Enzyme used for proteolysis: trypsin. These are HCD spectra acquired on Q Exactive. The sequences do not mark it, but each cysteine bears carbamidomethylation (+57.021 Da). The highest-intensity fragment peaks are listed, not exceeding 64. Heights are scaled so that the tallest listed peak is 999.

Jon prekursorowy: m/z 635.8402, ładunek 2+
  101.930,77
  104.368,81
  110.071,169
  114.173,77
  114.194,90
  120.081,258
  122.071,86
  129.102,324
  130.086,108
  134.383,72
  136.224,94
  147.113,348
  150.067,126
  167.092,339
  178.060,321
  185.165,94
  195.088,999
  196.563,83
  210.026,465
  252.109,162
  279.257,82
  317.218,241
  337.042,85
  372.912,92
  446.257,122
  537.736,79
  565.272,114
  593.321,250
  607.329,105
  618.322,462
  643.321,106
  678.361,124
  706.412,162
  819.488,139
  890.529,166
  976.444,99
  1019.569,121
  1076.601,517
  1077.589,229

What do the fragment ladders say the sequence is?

Charge 2+ and m/z 635.8402 put the neutral mass of the precursor at 1269.666 Da.

y ions: C-terminus first, starting mass water plus a proton (19.018):
y1 147.113: +128.095 = K
y3 317.218: +170.105 = a gap (could be A + V, or G + L/I, in either order)
y4 446.257: +129.039 = E
y5 593.321: +147.064 = F
y6 706.412: +113.091 = L/I
y7 819.488: +113.076 = L/I
y8 890.529: +71.041 = A
y9 1019.569: +129.040 = E
y10 1076.601: +57.032 = G
Final y -> MH+: 194.07 = a gap (could be G + H, in either order)

b series, N-terminal end first, starting from the mass of a proton (1.007):
b2 195.088: +194.081 = a gap (could be G + H, in either order)
b3 252.109: +57.021 = G
b? 565.272: +313.163 = a gap, left open
b? 678.361: +113.089 = L/I

Sequence with mass gaps: [194.081 Da]GEALLFE[170.105 Da]K. I and L are not distinguished.

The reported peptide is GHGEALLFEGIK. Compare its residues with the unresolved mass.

- GH: calculated 194.080, observed 194.081
- GI: calculated 170.106, observed 170.105
Peptide mass: 1269.672 Da (calculated).

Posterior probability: 99%
Ion assignments: 195.088 is b2, 1076.601 is y10, 147.113 is y1, 167.092 is a2, 129.102 is y1-18, 120.081 is imm. F, 593.321 is y5, 317.218 is y3, 110.071 is imm. H, 890.529 is y8, 252.109 is b3, 706.412 is y6, 819.488 is y7, 678.361 is b7, 446.257 is y4, 1019.569 is y9, 565.272 is b6, 130.086 is y1-17, 607.329 is y11^2